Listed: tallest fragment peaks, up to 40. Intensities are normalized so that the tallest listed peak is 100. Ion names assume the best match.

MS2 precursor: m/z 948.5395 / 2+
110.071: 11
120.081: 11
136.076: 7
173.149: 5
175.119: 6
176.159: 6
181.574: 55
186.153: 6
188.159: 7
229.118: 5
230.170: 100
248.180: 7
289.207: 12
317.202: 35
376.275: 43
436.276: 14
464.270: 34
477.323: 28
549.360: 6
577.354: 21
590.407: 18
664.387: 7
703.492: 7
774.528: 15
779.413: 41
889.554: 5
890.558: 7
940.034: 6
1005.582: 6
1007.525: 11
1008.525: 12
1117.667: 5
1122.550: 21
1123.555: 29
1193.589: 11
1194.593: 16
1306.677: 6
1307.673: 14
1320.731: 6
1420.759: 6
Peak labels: 230.170 -> intact tag, 376.275 -> y1, 779.413 -> b5, 317.202 -> b1, 464.270 -> b2, 477.323 -> y2, 577.354 -> b3, 1122.550 -> b8, 590.407 -> y3, 774.528 -> y5, 436.276 -> a2, 1008.525 -> b7 isotope, 289.207 -> a1, 1007.525 -> b7, 120.081 -> immonium F, 1193.589 -> b9, 664.387 -> b4, 703.492 -> y4, 549.360 -> a3, 1306.677 -> b10, 940.034 -> prec-NH3(2+), 1117.667 -> y8, 229.118 -> internal-DI, 889.554 -> y6
Rank 1: [TMT6plex]-SFLSDIDDALLTK[TMT6plex] (0.99)
Chemical formula: C80[13C]8H144N16[15N]2O27; Error: -0.7 ppm; Intensity explained: 71%; Bond coverage: 11 of 12; Protein match: Arf-GAP with Rho-GAP domain, ANK repeat and PH domain-containing protein 2 (Arap2, Q8BZ05); Order not shown by the fragments: I6-D7

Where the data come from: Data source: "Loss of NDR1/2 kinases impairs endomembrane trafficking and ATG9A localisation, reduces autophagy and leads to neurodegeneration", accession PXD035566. The sample is from Mus musculus. Digestion of the proteins employed trypsin. Fragmentation: HCD; instrument: Orbitrap Eclipse.